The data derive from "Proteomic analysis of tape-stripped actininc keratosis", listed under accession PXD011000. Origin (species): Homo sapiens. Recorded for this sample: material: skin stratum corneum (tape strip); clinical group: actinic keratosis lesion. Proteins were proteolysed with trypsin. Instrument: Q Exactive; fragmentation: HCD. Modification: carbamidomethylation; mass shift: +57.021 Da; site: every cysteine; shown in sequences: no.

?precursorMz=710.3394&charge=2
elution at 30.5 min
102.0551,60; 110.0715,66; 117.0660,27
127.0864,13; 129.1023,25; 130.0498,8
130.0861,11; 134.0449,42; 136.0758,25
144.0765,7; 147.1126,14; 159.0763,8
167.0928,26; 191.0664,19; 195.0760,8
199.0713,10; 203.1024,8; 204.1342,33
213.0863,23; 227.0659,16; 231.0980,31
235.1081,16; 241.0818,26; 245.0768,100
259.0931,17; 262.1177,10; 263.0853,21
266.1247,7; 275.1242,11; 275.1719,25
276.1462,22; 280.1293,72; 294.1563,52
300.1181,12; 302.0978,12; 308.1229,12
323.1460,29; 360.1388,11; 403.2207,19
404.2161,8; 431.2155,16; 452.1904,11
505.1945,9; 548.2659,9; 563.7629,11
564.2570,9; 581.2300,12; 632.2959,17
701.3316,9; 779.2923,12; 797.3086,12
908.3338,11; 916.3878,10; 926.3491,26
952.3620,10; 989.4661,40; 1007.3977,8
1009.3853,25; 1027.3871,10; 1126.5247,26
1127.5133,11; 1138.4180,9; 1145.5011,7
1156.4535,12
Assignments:
Imm-H: 110.0715
Imm-E: 102.0551
b3: 294.1563
y11: 989.4661
y2: 204.1342
y12: 1126.5247
y3: 275.1719
a2: 129.1023
b3-H2O: 276.1462
a4: 403.2207
y13 2+: 632.2959
b4: 431.2155
y1: 147.1126
y1-NH3: 130.0861
y12 2+: 563.7629
y6: 548.2659
prec-H2O 2+: 701.3316
b12-H2O 2+: 564.2570
y4: 404.2161
internal HGA: 266.1247
b12: 1145.5011
Top candidate: GVHHGANQAGSEAGK
Confidence: almost certain, 99%
Lower-ranked matches: n/a
Mods: none; Error: -0.6 ppm; From protein: Suprabasin (SBSN, Q6UWP8); Neutral mass: 1418.664 Da; Specificity: one end was not made by the enzyme